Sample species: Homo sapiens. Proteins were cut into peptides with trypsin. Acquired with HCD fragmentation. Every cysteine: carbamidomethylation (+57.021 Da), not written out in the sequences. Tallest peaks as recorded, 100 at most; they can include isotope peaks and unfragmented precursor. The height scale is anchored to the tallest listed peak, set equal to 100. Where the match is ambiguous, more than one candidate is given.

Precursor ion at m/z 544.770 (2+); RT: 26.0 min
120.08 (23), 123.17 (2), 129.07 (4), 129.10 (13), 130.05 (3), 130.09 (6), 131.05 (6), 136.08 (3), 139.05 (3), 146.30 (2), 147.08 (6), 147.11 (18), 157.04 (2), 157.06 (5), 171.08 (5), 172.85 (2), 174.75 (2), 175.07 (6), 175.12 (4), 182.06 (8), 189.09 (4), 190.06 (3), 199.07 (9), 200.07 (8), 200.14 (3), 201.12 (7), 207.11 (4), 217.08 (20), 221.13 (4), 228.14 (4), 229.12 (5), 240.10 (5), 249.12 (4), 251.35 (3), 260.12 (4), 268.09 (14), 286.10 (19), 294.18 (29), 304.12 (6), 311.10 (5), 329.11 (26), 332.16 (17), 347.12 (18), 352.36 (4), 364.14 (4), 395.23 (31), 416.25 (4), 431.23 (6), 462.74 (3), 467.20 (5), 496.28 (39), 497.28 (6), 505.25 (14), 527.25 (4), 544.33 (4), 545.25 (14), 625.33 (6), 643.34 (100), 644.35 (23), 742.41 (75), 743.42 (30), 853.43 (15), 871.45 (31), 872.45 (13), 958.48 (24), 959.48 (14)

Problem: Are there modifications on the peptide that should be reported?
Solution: Yes, record carbamylation on the N-terminus.

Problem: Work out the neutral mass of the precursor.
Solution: Result 1087.525 Da; calc: (m/z − 1.00728) × 2.

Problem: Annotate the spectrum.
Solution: 643.34 [y5], 742.41 [y6], 496.28 [y4], 395.23 [y3], 871.45 [y7], 743.42 [y6 iso1], 294.18 [y2], 329.11 [b3-H2O], 958.48 [y8], 120.08 [immonium F], 644.35 [y5 iso1], 217.08 [int. SE], 347.12 [b3], 147.11 [y1], 959.48 [y8 iso1], 872.45 [y7 iso1], 129.10 [y1-H2O], 199.07 [int. SE-H2O], 200.07 [b2-H2O], 201.12 [int. EV-CO], 130.09 [y1-NH3], 497.28 [y4 iso1], 131.05 [b1], 625.33 [y5-H2O], 229.12 [int. EV], 189.09 [int. SE-CO], 249.12 [int. FT], 221.13 [int. FT-CO]

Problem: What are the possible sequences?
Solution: (+43.01)-SSEVFTTFK
Confidence: almost certain

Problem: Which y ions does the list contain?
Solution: y1, y2, y3, y4, y5, y6, y7 and y8.

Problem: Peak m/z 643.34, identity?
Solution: It is y5 at m/z 643.34: the last 5 residues (FTTFK), charge 1+.